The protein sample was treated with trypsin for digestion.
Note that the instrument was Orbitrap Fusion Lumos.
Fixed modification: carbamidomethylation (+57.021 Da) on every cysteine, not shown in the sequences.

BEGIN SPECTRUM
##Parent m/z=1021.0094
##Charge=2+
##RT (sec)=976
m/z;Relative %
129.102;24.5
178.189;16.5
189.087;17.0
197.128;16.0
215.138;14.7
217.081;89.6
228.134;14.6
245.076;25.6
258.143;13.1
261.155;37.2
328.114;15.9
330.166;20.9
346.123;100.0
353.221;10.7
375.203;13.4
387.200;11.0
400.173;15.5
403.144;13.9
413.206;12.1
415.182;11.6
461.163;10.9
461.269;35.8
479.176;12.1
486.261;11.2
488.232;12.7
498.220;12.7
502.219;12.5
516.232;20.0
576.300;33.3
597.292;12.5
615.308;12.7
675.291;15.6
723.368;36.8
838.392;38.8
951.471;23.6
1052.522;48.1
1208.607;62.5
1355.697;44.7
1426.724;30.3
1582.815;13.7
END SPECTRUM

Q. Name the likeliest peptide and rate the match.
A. TDEIGVAFGVTIDFDTVNK (0.99)

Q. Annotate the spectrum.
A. y1-H2O = 129.102; a2 = 189.087; int(TI-H2O) = 197.128; int(TI) = 215.138; b2 = 217.081; int(GVA) = 228.134; int(DE) = 245.076; int(GVT) = 258.143; y2 = 261.155; b3-H2O = 328.114; int(TID) = 330.166; b3 = 346.123; int(GVAF) = 375.203; int(DEIG) = 415.182; y4 = 461.269; int(DFDT) = 479.176; a5 = 488.232; b5-H2O = 498.220; b5 = 516.232; y5 = 576.300; b6-H2O = 597.292; b6 = 615.308; y6 = 723.368; y7 = 838.392; y8 = 951.471; y9 = 1052.522; y11 = 1208.607; y12 = 1355.697; y13 = 1426.724; y15 = 1582.815

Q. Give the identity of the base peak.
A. The peak at m/z 346.123 belongs to b3, i.e. the first 3 residues (TDE), charge 1+.